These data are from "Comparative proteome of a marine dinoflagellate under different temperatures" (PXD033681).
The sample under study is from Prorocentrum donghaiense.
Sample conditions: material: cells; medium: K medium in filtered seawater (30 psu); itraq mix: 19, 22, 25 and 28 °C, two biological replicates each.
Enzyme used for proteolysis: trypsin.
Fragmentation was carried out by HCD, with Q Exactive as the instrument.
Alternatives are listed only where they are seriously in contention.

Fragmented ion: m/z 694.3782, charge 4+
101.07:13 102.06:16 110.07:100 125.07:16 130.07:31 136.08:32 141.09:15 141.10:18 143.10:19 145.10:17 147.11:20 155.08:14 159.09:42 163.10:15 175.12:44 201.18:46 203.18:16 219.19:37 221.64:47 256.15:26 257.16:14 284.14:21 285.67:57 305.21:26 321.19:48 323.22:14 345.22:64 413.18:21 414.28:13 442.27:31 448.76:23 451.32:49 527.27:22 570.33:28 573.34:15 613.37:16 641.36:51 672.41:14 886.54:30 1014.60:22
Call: [iTRAQ8plex]-HAGAPWELGLAESHQTLVLN[Deamidated]GLR
Posterior probability: 98%
Modified residues: an iTRAQ 8-plex tag on the N-terminus and deamidation on N20
Molecular formula: C117[13C]7H196N35[15N]O36
Calculated mass: 2773.4818 Da
Mass error: +0.7 ppm
Cleavages seen: 11 of 22
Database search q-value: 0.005
Order not shown by the fragments: P5-E7, L8-H14, T16-L17, L19-N20, G21-L22
Fragment ions: imm(Q) 101.07, imm(E) 102.06, imm(H) 110.07, imm(W) 159.09, y1 175.12, b1²⁺ 221.64, internal PW-CO 256.15, b2²⁺ 257.16, internal PW 284.14, b3²⁺ 285.67, intact tag 305.21, b4²⁺ 321.19, y3 345.22, internal PWE 413.18, a1 414.28, b1 442.27, b7²⁺ 527.27, b3 570.33, y5 573.34, a4 613.37, b4 641.36, y6 672.41, y8 886.54, y9 1014.60